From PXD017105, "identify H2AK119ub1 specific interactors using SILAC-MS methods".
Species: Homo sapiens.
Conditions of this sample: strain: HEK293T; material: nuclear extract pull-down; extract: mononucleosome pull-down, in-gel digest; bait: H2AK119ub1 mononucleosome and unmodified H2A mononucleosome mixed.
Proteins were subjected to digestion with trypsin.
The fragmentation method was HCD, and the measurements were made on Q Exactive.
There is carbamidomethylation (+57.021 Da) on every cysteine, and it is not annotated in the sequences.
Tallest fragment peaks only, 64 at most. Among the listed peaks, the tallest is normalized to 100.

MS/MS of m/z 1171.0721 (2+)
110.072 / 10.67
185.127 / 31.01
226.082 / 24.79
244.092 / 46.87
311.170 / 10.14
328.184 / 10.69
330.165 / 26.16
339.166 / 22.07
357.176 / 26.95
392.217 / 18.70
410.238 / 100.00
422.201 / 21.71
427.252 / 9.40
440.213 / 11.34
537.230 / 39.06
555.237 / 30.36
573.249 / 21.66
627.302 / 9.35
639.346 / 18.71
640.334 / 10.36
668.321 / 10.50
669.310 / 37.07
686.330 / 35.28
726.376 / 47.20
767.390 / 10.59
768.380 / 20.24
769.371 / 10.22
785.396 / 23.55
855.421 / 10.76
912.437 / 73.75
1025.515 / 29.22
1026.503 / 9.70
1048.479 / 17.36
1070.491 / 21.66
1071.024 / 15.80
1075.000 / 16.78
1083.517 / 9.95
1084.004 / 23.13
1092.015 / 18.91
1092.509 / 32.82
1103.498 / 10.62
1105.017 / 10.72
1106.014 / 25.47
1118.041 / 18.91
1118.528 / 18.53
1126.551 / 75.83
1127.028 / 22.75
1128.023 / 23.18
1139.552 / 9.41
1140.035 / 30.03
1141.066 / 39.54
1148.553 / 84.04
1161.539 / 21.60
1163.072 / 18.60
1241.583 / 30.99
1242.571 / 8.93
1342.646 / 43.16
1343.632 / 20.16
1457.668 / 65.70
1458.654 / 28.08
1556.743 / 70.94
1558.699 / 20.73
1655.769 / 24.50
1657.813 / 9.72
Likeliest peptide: ENLTDLVVDTDTLGESTQPQR(+10) (confidence 0.99)
Modifications: a heavy SILAC label on R21
Precursor error: -1.0 ppm
Intensity explained: 57%
Bond coverage: 16 of 20
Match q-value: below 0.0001
Neutral mass: 2340.130 Da
Peak labels: y1 (185.127); y3 (410.238); y5 (639.346); y6 (726.376); y7 (855.421); y8 (912.437); y9 (1025.515); y10 (1126.551); y11 (1241.583); y12 (1342.646); y13 (1457.668); y14 (1556.743); b2 (244.092); b3 (357.176); b5 (573.249); b6 (686.330); b7 (785.396); b2-H2O (226.082); b3-H2O (339.166); b4-H2O (440.213); b5-H2O (555.237); b6-H2O (668.321); b6-NH3 (669.310); b7-H2O (767.390); b7-NH3 (768.380); b10-NH3 (1083.517); internal-DLV (328.184); internal-LTD (330.165); internal-DLVV (427.252)